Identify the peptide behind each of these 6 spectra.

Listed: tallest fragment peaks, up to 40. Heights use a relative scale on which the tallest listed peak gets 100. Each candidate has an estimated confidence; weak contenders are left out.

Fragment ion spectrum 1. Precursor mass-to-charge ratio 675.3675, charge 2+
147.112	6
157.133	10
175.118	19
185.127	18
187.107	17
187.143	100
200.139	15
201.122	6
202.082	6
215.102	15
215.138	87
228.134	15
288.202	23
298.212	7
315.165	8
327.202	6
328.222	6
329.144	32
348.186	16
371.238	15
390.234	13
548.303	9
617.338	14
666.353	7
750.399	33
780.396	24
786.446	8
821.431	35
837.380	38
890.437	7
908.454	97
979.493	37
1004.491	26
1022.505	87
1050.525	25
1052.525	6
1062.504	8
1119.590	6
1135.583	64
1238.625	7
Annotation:
187.143 a2
908.454 y9
1022.505 y10
215.138 b2
1135.583 y11
821.431 y8
750.399 y7
1004.491 y10-18
348.186 y3
228.134 int LN
200.139 int LN-28
548.303 y5
315.165 int LNS
666.353 p-18^2
202.082 int NS
201.122 int SL
328.222 b3
147.112 y1
Peptide: TLLNSATTSLNSK
Reliability: almost certain, 99%
Theoretical neutral mass: 1348.7198 Da | From protein: T-complex protein 1 subunit delta (CCT4, P50991) | Organism: Homo sapiens | Precursor neutral mass: 1348.720 Da | Order taken from the database: T1-L2, S9-L10, N11-S12

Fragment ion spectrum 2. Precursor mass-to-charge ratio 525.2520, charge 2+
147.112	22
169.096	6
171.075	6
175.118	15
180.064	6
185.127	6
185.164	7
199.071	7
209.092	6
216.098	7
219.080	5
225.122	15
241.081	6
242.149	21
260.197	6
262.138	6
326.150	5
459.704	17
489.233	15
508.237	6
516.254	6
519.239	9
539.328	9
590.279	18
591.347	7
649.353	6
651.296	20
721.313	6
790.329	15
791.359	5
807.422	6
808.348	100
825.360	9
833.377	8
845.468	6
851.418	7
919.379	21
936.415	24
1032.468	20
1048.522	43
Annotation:
808.348 y7
936.415 y8
147.112 y1
919.379 y8-17
242.149 b2
590.279 y5
459.704 y8-18^2
225.122 b2-17
790.329 y7-18
519.239 y4
216.098 int QS
721.313 y6
219.080 int SM
Peptide: LQSMADQEK
Reliability: almost certain, 99%
Theoretical neutral mass: 1048.4859 Da | From protein: Pyrroline-5-carboxylate reductase 2 (PYCR2, Q96C36) | Organism: Homo sapiens | Precursor neutral mass: 1048.489 Da | Order taken from the database: D6-E8

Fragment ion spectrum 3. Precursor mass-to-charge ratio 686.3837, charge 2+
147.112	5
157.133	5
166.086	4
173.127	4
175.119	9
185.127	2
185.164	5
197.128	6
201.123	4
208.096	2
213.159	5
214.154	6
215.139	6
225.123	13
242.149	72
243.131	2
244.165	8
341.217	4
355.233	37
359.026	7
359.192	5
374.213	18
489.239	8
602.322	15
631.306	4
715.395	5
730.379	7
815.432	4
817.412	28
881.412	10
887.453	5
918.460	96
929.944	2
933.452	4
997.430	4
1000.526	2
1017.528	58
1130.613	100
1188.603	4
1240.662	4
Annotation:
1130.613 y10
918.460 y8
242.149 b2
1017.528 y9
355.233 b3
817.412 y7
374.213 y3
602.322 y5
225.123 b2-17
175.119 y1
489.239 y4
730.379 y6
214.154 a2
185.164 int LV-28
213.159 int LV
173.127 int VT-28
201.123 int VT
1240.662 y11-18
341.217 int QLV
Peptide: IQLVTSQIDAQR
Reliability: almost certain, 99%
Theoretical neutral mass: 1370.7518 Da | From protein: THO complex subunit 4 (ALYREF, Q86V81) | Organism: Homo sapiens | Precursor neutral mass: 1370.753 Da | Order taken from the database: I1-Q2, A10-Q11

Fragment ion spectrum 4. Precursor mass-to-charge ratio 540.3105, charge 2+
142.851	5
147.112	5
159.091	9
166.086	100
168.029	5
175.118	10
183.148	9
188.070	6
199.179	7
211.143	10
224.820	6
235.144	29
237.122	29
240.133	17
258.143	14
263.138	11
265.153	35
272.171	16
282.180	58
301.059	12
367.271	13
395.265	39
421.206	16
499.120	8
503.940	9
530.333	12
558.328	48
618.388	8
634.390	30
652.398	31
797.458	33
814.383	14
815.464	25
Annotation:
166.086 y1
282.180 int PLA
558.328 int PLALY
395.265 int PLAL
265.153 y2
797.458 b7-18
652.398 b6
634.390 b6-18
235.144 int YV-28
815.464 b7
240.133 b2-18
258.143 b2
263.138 int YV
211.143 int PL
183.148 int PL-28
Peptide: EKPLALYVF
Reliability: almost certain, 99%
Theoretical neutral mass: 1078.6063 Da | From protein: Aldehyde dehydrogenase family 3 member A2 (ALDH3A2, P51648) | Organism: Homo sapiens | Precursor neutral mass: 1078.606 Da | Order taken from the database: E1-K2, P3-L6

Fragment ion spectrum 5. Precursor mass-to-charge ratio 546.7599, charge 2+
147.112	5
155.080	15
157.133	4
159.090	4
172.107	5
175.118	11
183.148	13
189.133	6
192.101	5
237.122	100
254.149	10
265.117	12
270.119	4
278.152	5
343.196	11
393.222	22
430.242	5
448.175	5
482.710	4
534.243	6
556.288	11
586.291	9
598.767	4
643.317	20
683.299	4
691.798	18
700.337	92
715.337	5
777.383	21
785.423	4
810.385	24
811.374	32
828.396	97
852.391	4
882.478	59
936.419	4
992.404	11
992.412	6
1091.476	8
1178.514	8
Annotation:
237.122 a2
828.396 y7
700.337 y6
811.374 y7-17
810.385 y7-18
393.222 y3
643.317 y5
265.117 b2
556.288 y4
189.133 y1
172.107 y1-17
Peptide: TYQGSYGFR(me)
Reliability: highly likely, 90%
Theoretical neutral mass: 1091.5036 Da | From protein: Cellular tumor antigen p53 (TP53, P04637) | Organism: Homo sapiens | Precursor neutral mass: 1091.505 Da | Order taken from the database: T1-Y2, G7-F8

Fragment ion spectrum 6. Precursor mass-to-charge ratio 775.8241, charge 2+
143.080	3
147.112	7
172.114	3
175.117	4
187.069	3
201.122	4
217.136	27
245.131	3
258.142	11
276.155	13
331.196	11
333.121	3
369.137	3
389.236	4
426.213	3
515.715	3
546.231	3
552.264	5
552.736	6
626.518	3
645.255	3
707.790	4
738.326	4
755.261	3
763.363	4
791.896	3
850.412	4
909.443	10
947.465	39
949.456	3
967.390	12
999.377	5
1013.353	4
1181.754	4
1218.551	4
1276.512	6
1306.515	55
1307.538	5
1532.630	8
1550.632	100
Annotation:
1550.632 p
1306.515 y11
217.136 a2
276.155 y2
967.390 y8
258.142 y2-18
147.112 y1
552.736 y9^2
552.264 y4
999.377 b9
738.326 y6
645.255 y11-17^2
245.131 b2
Peptide: MISDHNDADFEEK
Reliability: almost certain, 99%
Theoretical neutral mass: 1549.6355 Da | From protein: Ubiquitin-associated protein 2-like (UBAP2L, Q14157) | Organism: Homo sapiens | Precursor neutral mass: 1549.634 Da | Order taken from the database: M1-I2, S3-D4, N6-D7, A8-D9, F10-E11

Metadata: Taxonomy: Homo sapiens. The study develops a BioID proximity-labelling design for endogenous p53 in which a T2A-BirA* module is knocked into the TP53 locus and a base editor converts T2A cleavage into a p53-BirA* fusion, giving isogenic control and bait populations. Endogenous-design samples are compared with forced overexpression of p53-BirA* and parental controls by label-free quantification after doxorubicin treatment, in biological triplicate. Digestion: trypsin. Which instrument? Q Exactive. Processing: isotope clusters collapsed and converted to charge 1; other peaks left as measured.